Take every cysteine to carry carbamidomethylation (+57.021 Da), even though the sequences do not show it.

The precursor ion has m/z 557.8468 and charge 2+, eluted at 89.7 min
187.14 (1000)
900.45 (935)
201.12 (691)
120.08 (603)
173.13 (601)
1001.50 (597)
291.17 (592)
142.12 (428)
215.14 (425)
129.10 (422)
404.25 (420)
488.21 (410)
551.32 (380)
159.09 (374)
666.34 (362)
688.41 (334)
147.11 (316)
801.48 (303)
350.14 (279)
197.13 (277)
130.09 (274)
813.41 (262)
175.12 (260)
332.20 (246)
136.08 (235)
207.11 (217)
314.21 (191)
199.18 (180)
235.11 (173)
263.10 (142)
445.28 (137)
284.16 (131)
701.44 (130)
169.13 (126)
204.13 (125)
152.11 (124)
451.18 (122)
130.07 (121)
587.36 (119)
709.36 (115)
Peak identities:
147.11	y1
204.13	y2
332.20	y4
445.28	y5
688.41	y8
801.48	y9
201.12	b2
314.21	b3
129.10	y1-H2O
130.09	y1-NH3
173.13	a2
Possible peptides:
- SLILTAALGAGK (0.99)
Modified residues: none
Monoisotopic mass: 1113.6758 Da
Error: +2.9 ppm
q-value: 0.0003
Looks chimeric with: ITSFDFLGSK, charge 2, m/z 557.79; its peaks: b2 215.14, y3 291.17, y4 404.25, y5 551.32, y6 666.34, y7 813.41, y8 900.45, y9 1001.50

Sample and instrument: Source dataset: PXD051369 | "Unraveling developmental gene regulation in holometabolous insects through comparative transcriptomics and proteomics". Organism: Bombyx mori. Recorded for this sample: material: whole animal; time: pupa, day 3 post-pupation; stage: pupa. Protease for the digest: trypsin. Spectra from Orbitrap Exploris 480, fragmentation method HCD.